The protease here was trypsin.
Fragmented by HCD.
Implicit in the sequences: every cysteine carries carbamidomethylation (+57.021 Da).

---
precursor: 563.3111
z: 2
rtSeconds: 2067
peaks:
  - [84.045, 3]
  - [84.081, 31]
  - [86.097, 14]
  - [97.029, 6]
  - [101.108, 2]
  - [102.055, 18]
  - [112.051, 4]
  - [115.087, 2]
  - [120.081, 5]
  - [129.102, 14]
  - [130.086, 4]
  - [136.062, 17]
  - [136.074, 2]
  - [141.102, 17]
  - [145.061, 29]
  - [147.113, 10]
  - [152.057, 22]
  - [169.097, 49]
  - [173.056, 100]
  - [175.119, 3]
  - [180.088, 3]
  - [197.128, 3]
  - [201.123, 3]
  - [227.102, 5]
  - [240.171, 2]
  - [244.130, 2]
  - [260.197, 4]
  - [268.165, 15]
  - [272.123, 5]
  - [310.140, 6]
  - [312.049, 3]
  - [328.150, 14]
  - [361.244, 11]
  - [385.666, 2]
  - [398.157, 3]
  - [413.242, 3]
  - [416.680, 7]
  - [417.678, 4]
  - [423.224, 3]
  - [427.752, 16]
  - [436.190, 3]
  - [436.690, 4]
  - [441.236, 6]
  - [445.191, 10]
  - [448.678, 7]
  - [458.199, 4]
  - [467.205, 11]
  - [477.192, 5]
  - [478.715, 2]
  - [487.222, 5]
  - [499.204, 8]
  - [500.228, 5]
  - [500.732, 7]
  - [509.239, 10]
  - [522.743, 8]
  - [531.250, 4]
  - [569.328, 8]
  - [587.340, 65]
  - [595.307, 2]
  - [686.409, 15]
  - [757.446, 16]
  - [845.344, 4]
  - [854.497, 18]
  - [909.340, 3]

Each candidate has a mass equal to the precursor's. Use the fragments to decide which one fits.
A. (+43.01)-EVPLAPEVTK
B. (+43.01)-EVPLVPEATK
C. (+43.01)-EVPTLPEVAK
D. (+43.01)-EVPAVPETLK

Best fit: D
Matches (b and y ions) = 6 for A, 6 for B, 6 for C and 10 for D.

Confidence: very high
Peaks accounted for:
b1: 173.056
y5: 587.340
int(PA): 169.097
immonium K-NH3: 84.081
a1: 145.061
immonium E: 102.055
y8: 854.497
int(PA-CO): 141.102
y8²⁺: 427.752
y7: 757.446
y6: 686.409
int(VPA): 268.165
immonium L/I: 86.097
int(PET): 328.150
y1-H2O: 129.102
y3: 361.244
y1: 147.113
y5-H2O: 569.328
int(PETL): 441.236
int(PET-H2O): 310.140
int(PE): 227.102
b2: 272.123
y1-NH3: 130.086
y2: 260.197
int(VP): 197.128
immonium E-H2O: 84.045
immonium K: 101.108
int(PAVPET): 595.307
a2: 244.130